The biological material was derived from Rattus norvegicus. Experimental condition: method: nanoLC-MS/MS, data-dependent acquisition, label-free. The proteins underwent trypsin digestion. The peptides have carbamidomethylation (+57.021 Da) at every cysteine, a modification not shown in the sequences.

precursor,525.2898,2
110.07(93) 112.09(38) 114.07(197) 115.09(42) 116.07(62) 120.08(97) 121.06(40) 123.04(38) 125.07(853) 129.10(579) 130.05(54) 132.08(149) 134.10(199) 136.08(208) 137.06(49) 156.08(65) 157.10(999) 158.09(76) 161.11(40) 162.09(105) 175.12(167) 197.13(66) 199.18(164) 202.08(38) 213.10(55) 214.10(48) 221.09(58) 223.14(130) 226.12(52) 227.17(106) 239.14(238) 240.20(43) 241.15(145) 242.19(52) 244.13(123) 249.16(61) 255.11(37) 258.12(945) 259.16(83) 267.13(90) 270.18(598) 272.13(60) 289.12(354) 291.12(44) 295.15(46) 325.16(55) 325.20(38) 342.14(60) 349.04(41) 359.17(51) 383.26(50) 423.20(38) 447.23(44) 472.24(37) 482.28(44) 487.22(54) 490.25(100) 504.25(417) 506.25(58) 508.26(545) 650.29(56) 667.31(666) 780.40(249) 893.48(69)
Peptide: [Carbamyl]-LLIYGASNR
Probability: 90%
Mods: carbamylation on the N-terminus | Molecular formula: C46H76N14O14 | Calculated monoisotopic mass: 1048.5665 Da | Precursor error: -1.4 ppm | Backbone bonds with an ion: 6 of 8 | Neutral mass: 1048.565 Da
Marked peaks: y1+ (175.12), y4+ (447.23), y5+ (504.25), y6+ (667.31), y7+ (780.40), y8+ (893.48), b1+ (157.10), b2+ (270.18), b3+ (383.26), y1-NH3+ (158.09), y2-NH3+ (272.13), y3-NH3+ (359.17), y5-NH3+ (487.22), y6-NH3+ (650.29), a1+ (129.10), a2+ (242.19), internal LI-CO (199.18), internal SN (202.08), internal YG (221.09), internal LI (227.17), imm. R-NH3 (112.09), imm. Y (136.08)